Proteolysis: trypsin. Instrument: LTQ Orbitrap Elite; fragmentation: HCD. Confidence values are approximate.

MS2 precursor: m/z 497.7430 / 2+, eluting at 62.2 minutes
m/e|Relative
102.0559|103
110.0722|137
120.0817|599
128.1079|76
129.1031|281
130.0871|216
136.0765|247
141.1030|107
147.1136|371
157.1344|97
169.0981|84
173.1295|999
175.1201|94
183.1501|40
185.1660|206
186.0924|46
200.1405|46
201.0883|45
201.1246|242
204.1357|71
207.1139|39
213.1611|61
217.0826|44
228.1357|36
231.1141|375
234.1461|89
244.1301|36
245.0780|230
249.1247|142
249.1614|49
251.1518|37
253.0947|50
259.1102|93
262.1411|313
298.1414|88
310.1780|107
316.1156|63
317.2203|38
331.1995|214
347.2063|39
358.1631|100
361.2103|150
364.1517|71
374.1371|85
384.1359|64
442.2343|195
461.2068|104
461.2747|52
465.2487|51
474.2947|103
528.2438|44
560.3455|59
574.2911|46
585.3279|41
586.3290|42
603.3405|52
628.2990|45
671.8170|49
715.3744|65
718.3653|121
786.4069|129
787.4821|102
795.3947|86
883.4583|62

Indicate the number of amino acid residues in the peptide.
8 residues in total.

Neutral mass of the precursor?
993.471 Da; that is (m/z − 1.00728) times 2.

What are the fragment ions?
a1 = 102.0559; imm(F) = 120.0817; y1-H2O = 129.1031; y1-NH3 = 130.0871; y1 = 147.1136; y2-H2O = 244.1301; a2 = 249.1247; b2-H2O = 259.1102; y2 = 262.1411; int(DEL) = 358.1631; y3 = 361.2103; a3 = 364.1517; b3-H2O = 374.1371; y4 = 474.2947; y5-H2O = 585.3279; y5 = 603.3405; y6 = 718.3653

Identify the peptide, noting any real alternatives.
EFDELVDK 99%

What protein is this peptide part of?
Proline dehydrogenase (PUT1, A0A1D8PNH4), residues 227 to 234.

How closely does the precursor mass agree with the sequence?
The mass error is +6.0 ppm, as the calculated m/z is 497.7400.

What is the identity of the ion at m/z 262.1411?
The signal at m/z 262.1411 is annotated y2: the last 2 residues (DK), charge 1+.